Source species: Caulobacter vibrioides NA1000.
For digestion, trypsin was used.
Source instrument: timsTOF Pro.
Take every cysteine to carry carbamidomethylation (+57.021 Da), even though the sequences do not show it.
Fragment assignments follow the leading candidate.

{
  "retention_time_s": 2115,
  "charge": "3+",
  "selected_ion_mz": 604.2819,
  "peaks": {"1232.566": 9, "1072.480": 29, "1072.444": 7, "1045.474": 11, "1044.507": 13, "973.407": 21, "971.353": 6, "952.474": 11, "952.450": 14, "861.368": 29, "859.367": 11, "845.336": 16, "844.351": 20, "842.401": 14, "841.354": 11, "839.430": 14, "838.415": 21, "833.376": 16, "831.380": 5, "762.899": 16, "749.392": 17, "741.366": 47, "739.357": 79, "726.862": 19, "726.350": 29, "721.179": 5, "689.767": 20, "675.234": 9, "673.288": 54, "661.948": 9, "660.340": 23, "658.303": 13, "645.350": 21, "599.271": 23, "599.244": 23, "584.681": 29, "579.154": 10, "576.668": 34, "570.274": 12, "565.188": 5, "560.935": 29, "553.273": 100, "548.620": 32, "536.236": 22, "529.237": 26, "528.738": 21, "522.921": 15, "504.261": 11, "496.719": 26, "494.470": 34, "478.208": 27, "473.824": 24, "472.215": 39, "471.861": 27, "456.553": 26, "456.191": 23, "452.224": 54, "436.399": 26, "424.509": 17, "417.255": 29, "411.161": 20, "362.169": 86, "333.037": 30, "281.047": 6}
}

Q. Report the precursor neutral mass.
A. Evaluating 3 × (m/z − 1.00728) gives 1809.824 Da.

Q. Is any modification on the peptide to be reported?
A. None.

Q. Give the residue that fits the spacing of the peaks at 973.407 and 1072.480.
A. Observed 99.073, residue mass 99.068, matched to valine (V).

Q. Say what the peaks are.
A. 452.224 is y4; 472.215 is b4; 478.208 is b9-H2O²⁺; 529.237 is b5; 553.273 is y5; 599.244 is b6-NH3; 673.288 is b7; 739.357 is y6; 831.380 is a8; 838.415 is y7; 841.354 is b8-H2O; 859.367 is b8; 952.474 is y8; 973.407 is b9; 1072.480 is b10

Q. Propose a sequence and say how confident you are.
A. AREDGSGWNVWTYGGR
Conf.: near certain

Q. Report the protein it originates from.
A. Imidazole glycerol phosphate synthase subunit HisF (hisF, B8GW15), residues 133 to 148.